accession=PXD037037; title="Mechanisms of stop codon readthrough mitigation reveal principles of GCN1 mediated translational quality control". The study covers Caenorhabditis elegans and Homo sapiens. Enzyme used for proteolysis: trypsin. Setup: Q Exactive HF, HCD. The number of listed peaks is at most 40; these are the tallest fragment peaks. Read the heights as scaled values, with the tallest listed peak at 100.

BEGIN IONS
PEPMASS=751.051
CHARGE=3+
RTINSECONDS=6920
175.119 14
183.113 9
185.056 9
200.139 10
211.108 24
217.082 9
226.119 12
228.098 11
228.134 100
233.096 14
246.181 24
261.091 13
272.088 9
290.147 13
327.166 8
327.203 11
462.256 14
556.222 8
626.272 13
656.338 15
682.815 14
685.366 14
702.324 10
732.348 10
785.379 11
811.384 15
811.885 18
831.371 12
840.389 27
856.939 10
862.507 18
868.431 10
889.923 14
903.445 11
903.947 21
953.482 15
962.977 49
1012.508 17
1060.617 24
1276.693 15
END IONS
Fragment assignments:
| m/z | ion |
|---|---|
| 246.181 | y2 |
| 462.256 | y4 |
| 685.366 | y11++ |
| 856.939 | y14++ |
| 962.977 | y16++ |
| 1012.508 | y17++ |
| 228.134 | b2 |
| 327.203 | b3 |
| 211.108 | b2-NH3 |
| 200.139 | a2 |
| 217.082 | int. DT |
| 556.222 | int. PDEVD |
Top hit: VQVPDEVDWRDTHLVTDVK (0.90)
Molecular formula: C99H155N27O33; Calculated mass: 2250.1281 Da; Bonds covered: 6 of 18; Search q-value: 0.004; Species: Caenorhabditis elegans; Termini: one end was not made by the enzyme